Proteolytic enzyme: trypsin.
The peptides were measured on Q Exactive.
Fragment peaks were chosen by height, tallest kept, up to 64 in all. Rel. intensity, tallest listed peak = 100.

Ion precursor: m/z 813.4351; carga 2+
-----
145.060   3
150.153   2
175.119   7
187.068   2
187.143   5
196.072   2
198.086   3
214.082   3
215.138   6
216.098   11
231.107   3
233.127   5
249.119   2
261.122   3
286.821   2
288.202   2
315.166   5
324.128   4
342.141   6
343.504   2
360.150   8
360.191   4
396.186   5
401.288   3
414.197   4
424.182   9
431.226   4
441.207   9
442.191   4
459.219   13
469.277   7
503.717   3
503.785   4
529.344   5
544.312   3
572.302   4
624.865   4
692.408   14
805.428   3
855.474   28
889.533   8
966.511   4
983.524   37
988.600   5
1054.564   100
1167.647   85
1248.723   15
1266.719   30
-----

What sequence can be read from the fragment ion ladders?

Precursor record: m/z 813.4351 | charge 2+ | neutral mass 1624.856 Da.

y ions, from the C-terminus, starting at water plus a proton (19.018):
y1 175.119: +156.101 = R
y2 288.202: +113.083 = L/I
y3 401.288: +113.086 = L/I
y4 529.344: +128.056 = Q
y5 692.408: +163.064 = Y
y6 855.474: +163.066 = Y
y7 983.524: +128.050 = Q
y8 1054.564: +71.040 = A
y9 1167.647: +113.083 = L/I
y10 1266.719: +99.072 = V
Gap from the last y ion to MH+: 359.14 = residues left unassigned

b series, N-terminal end first, starting from the mass of a proton (1.007):
b2 145.060: +144.053 = a gap that could be G + S
b4 360.150: +215.090 = a gap that could be N + T, or Q + S
b5 459.219: +99.069 = V
b6 572.302: +113.083 = L/I

From these steps alone: [gap 144.053][gap 215.090]VLAQYYQLLR. Read L as L or I.

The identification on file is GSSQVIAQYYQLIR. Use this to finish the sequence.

Gap 144.053 -> GS (144.053)
Gap 215.090 -> SQ (215.091)
The peptide's calculated mass is 1624.857 Da.

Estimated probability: 0.99
Matched peaks: 145.060 b2, 175.119 y1, 198.086 internal-SQ-H2O, 214.082 b3-H2O, 216.098 internal-SQ, 288.202 y2, 315.166 internal-SQV, 342.141 b4-H2O, 360.150 b4, 401.288 y3, 431.226 a5, 441.207 b5-H2O, 442.191 b5-NH3, 459.219 b5, 529.344 y4, 572.302 b6, 692.408 y5, 855.474 y6, 966.511 y7-NH3, 983.524 y7, 1054.564 y8, 1167.647 y9, 1266.719 y10